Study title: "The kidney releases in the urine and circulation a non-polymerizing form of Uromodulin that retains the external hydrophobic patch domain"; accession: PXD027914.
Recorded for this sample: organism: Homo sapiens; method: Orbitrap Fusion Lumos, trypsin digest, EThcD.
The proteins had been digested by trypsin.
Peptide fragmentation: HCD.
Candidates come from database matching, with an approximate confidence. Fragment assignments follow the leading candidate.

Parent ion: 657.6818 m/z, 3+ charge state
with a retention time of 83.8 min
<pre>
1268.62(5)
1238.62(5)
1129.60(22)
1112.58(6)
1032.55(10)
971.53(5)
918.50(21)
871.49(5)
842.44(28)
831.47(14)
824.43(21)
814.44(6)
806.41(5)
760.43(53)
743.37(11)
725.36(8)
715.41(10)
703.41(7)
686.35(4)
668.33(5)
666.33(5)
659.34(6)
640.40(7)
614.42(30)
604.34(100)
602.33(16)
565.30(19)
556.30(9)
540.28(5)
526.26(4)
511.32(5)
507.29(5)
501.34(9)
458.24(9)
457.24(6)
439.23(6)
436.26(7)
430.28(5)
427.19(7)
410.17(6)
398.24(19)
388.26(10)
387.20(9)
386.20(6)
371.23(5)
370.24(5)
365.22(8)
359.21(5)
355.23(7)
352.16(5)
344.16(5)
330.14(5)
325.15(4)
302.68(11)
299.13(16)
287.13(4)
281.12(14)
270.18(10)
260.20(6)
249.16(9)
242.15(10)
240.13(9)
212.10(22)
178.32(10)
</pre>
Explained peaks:
ion	m/z
y3+	365.22
y4+	436.26
y5+	507.29
y6+	604.34
y6++	302.68
y7+	703.41
y8+	760.43
y9+	831.47
y10+	918.50
y11+	1032.55
y12+	1129.60
y12++	565.30
y17++	814.44
b5+	344.16
b6+	457.24
b8+	686.35
b9+	743.37
b10+	842.44
b15+	1268.62
y12-NH3+	1112.58
y12-H2O++	556.30
b6-H2O+	439.23
b7-H2O+	540.28
b8-H2O+	668.33
b9-H2O+	725.36
b10-H2O+	824.43
internal-PN	212.10
internal-PAA	240.13
internal-GAL	242.15
internal-PNS-H2O	281.12
internal-TQG	287.13
internal-PNS	299.13
internal-NSAG	330.14
internal-TQGV	386.20
internal-PAAF	387.20
internal-PNSAG	427.19
internal-PAAFA	458.24
internal-PNSAGV	526.26
Match: AGSGALTQGVPNSAGVPAAFAK [confident, 99%]
Modified residues: none | Molecular formula: C86H139N25O28 | Calculated mass: 1970.0221 Da | Matched intensity: 71% | Bond coverage: 14 of 21 | Order not fixed by the main ion series: A1-A5, T7-Q8, F20-K22